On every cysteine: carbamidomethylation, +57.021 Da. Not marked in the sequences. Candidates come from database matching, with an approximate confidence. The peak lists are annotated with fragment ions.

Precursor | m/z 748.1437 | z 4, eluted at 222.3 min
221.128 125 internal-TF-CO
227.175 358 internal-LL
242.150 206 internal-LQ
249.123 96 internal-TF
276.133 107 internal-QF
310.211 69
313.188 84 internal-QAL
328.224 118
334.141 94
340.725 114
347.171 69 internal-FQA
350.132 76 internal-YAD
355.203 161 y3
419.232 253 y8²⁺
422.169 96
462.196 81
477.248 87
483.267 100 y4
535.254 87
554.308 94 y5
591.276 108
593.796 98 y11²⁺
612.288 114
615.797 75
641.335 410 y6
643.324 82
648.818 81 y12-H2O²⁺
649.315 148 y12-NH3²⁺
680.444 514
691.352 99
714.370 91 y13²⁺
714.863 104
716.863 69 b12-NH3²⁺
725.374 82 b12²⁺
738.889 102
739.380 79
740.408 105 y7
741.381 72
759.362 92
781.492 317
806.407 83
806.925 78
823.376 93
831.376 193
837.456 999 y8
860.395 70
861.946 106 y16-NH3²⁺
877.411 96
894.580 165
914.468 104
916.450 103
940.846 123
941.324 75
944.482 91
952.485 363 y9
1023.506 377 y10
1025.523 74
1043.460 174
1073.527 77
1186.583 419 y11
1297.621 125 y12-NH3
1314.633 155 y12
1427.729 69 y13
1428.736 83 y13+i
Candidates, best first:
- [+43.0058]-IITFTKNNQFQALLQYADPVSAQHAK (weak, 60%)
- IITFTK[+43.0058]NNQFQALLQYADPVSAQHAK (very weak, 30%)
Same sequence; the site is what is uncertain.
Source protein: Polypyrimidine tract-binding protein 1 (PTBP1, P26599)
Residues: 213-238
Protein's organism: Homo sapiens

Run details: Sample species: Homo sapiens. Experimental condition: strain: LoVo. Protein cleavage by trypsin. How were the ions fragmented? By HCD.